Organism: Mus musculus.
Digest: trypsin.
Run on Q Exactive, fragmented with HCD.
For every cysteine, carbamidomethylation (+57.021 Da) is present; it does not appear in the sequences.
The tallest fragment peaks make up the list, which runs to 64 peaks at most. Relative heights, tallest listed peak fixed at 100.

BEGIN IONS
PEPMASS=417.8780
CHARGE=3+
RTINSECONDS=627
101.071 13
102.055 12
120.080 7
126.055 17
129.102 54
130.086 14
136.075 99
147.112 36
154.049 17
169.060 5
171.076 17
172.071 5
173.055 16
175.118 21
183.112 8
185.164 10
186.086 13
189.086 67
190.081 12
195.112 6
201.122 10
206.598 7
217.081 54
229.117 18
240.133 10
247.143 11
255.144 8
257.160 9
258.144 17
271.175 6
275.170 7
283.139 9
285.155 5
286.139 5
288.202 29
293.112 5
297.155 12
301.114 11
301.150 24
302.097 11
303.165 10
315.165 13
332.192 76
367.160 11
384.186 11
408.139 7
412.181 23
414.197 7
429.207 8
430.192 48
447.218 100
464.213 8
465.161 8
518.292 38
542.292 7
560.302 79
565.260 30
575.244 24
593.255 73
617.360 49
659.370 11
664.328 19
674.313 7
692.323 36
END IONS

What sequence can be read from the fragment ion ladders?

The precursor at m/z 417.8780 with charge 3+ has a neutral mass of 1250.612 Da.

y series from the C-terminal end, starting value H2O + H+ (19.018):
y1 147.112: +128.094 = K
y2 275.170: +128.058 = Q
y3 332.192: +57.022 = G
y4 447.218: +115.026 = possibly D
y5 560.302: +113.084 = L/I
y6 659.370: +99.068 = V
From the last y ion to the intact peptide (MH+): 592.25 = a gap (residues unknown)

b series, N-terminal end first, starting from the mass of a proton (1.007):
b ion 301.150: +300.143 = a gap (residues unknown)
b ion 430.192: +129.042 = E
b ion 593.255: +163.063 = Y
b ion 692.323: +99.068 = V

Combined: (300.143 Da)EYVL(115.026 Da)GQK. These steps give only the mass of each gap. Leu and Ile weigh the same, so both are written L.

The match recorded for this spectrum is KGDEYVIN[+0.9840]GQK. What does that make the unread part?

- KGD: calculated 300.143, observed 300.143
- N[+0.9840]: calculated 115.027, observed 115.026
Peptide mass: 1250.614 Da (calculated).

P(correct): 99%
Assigned peaks: 447.218 [y4], 136.075 [immonium Y], 560.302 [y5], 332.192 [y3], 593.255 [b5], 129.102 [y1-H2O], 430.192 [b4], 147.112 [y1], 692.323 [b6], 565.260 [a5], 575.244 [b5-H2O], 301.150 [b3], 412.181 [b4-H2O], 664.328 [a6], 229.117 [internal IN[+0.9840]], 258.144 [y2-NH3], 173.055 [internal GD], 130.086 [y1-NH3], 101.071 [immonium Q], 186.086 [internal GQ], 315.165 [y3-NH3], 102.055 [immonium E], 659.370 [y6], 301.114 [internal N[+0.9840]GQ], 302.097 [internal GDE], 201.122 [internal IN[+0.9840]-CO], 257.160 [y2-H2O], 283.139 [b3-H2O], 465.161 [internal GDEY], 429.207 [y4-H2O], 408.139 [internal DEY], 674.313 [b6-H2O], 275.170 [y2], 414.197 [internal IN[+0.9840]GQ], 286.139 [internal IN[+0.9840]G], 293.112 [internal EY]